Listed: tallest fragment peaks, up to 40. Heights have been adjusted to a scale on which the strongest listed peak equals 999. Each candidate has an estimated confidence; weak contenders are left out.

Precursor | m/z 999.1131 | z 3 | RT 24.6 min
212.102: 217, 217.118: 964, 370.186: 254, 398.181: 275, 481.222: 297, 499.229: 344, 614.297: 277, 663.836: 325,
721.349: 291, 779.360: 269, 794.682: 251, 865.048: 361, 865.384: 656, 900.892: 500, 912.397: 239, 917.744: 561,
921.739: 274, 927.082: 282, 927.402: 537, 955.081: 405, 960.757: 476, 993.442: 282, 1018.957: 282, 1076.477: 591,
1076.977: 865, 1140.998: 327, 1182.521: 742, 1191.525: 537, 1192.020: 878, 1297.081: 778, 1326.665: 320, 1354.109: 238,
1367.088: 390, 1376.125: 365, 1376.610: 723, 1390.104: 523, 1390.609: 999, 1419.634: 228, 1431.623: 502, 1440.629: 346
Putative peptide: IRRGDLEEEIDDDEDHVDETPGGWTP, 0.90
PTMs: none
Formula: C125H187N35O51
Intensity explained: 62%
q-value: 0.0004
Protein: GTPase Obg/CgtA (cgtA, B8GYI7)
Location: 329-354
Neutral mass: 2994.317 Da
Ions assigned: 1390.609 b24^2+ M+1 | 217.118 y2 | 1192.020 b20^2+ M+1 | 1076.977 b18^2+ M+1 | 1297.081 b23^2+ | 1182.521 b20-H2O^2+ | 1076.477 b18^2+ | 1191.525 b20^2+ | 1390.104 b24^2+ | 1431.623 b25-H2O^2+ | 900.892 b15^2+ | 1440.629 b25^2+ | 499.229 y5-H2O | 1140.998 b19^2+ | 663.836 b11^2+ | 1326.665 b11 | 721.349 b12^2+ | 1018.957 b17^2+ | 993.442 precursor-NH3^3+ | 614.297 y6 | 398.181 int(PGGW) | 212.102 int(PGG)

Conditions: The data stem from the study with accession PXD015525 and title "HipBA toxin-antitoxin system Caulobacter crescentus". Sample source (organism): Caulobacter vibrioides NA1000. Recorded for this sample: strain: NA1000; material: cells; genotype: wild type; time: exponential phase; medium: PYE; extract: SCX fraction, IMAC phosphopeptide enrichment. The digest was prepared with trypsin. Run on Q Exactive, fragmented with HCD.